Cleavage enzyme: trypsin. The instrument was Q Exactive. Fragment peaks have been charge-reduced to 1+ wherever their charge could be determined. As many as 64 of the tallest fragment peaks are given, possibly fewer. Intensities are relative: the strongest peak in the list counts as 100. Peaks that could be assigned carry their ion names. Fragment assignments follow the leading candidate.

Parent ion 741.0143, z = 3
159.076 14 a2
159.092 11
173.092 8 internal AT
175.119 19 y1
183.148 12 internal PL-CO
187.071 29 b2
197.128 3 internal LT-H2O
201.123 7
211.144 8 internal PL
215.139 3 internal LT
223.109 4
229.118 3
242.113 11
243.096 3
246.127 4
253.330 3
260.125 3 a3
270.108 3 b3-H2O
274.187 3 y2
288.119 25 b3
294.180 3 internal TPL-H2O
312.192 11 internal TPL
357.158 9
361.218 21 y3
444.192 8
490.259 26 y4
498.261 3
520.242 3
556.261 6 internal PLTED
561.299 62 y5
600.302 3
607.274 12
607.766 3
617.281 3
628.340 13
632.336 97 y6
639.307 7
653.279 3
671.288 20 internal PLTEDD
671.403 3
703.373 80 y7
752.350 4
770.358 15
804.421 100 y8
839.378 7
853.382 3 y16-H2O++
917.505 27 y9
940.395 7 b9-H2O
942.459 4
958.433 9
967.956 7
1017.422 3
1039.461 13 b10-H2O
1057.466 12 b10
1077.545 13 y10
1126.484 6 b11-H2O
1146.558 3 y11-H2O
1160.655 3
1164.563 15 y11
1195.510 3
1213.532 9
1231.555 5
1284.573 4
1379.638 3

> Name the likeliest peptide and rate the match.
DATPLTEDDVSC(+57.02)LTAAAESVR (confidence 0.99)

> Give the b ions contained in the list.
b2, b3 and b10.

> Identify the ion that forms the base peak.
m/z 804.421 is due to y8, that is, the last 8 residues (TAAAESVR), charge 1+.